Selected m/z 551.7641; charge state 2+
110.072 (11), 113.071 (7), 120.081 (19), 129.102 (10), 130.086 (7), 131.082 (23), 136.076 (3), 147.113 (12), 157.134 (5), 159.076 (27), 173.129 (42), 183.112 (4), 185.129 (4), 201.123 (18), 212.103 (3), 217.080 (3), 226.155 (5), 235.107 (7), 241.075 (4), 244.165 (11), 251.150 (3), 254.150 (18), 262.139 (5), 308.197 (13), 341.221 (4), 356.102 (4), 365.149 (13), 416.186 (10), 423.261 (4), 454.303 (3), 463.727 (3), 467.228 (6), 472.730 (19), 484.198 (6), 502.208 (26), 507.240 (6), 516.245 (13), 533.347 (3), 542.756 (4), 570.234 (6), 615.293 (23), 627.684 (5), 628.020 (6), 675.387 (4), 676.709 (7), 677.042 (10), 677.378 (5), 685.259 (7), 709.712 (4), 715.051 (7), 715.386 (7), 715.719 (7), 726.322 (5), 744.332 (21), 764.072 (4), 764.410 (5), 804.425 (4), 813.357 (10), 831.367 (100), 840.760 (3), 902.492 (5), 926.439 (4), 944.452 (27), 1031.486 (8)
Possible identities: {"ASLSELHCDK": "99%"}
Chemical formula: C45H75N13O17S; Mass error: +1.1 ppm; Matched intensity: 74%; Termini: one end was not made by the enzyme; Residues the ladder does not order: none
Peak annotations:
  147.113 y1+
  262.139 y2+
  365.149 y3+
  502.208 y4+
  615.293 y5+
  744.332 y6+
  831.367 y7+
  416.186 y7++
  944.452 y8+
  472.730 y8++
  1031.486 y9+
  516.245 y9++
  159.076 b2+
  129.102 y1-H2O+
  130.086 y1-NH3+
  484.198 y4-H2O+
  726.322 y6-H2O+
  813.357 y7-H2O+
  926.439 y8-H2O+
  463.727 y8-H2O++
  507.240 y9-H2O++
  254.150 b3-H2O+
  131.082 a2+
  244.165 a3+
  542.756 prec-H2O++
  173.129 SL-CO internal
  183.112 SL-H2O internal
  201.123 SL internal
  217.080 SE internal
  241.075 HC internal
  251.150 LH internal
  356.102 HCD internal
  467.228 SELH internal
  110.072 Imm-H

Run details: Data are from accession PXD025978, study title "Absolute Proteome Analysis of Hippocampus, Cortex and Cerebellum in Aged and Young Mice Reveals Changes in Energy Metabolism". The origin of the sample is Mus musculus. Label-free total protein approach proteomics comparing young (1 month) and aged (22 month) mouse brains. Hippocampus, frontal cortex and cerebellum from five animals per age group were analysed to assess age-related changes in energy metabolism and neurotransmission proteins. Sample conditions: strain: C57BL/10J; extract: SDS lysate, MED FASP LysC and trypsin digest. The sample was digested using trypsin. The measurements used Q Exactive HF as the mass spectrometer and HCD for fragmentation.